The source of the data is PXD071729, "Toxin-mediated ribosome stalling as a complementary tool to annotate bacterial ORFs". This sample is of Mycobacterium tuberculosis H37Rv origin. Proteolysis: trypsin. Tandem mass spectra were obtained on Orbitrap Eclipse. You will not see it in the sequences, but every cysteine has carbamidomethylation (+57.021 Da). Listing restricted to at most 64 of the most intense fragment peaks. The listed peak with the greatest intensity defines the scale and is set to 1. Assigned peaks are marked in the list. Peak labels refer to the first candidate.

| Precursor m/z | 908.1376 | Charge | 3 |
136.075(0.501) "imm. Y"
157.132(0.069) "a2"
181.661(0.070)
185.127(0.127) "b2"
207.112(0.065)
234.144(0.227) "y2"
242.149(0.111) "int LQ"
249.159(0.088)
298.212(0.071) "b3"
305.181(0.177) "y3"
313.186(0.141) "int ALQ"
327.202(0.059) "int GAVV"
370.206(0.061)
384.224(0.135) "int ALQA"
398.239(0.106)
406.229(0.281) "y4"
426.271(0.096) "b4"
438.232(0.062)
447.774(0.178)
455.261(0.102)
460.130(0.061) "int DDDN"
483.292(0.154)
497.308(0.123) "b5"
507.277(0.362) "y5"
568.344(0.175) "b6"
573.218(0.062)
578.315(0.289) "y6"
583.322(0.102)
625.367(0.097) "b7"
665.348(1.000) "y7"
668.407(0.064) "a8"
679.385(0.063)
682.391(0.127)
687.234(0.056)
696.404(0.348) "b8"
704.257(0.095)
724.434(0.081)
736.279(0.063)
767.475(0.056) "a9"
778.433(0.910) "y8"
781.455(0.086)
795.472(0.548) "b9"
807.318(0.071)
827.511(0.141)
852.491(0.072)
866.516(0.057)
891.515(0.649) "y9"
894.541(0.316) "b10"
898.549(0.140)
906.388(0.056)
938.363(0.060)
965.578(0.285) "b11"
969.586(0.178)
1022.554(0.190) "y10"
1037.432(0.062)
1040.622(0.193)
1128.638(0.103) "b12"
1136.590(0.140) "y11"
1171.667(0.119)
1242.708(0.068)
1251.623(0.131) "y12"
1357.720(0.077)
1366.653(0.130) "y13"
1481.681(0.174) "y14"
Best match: LALQAAGAVVAYLDDDNMLLSATTASK (0.99)
Chemical formula: C118H196N30O41S
Theoretical neutral mass: 2721.3895 Da
Matched intensity: 74%
Bonds covered: 24 of 26
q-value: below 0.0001
From protein: Polyribonucleotide nucleotidyltransferase (pnp, P9WI57)
Position in protein: 34-60
Species: Mycobacterium tuberculosis
Precursor neutral mass: 2721.391 Da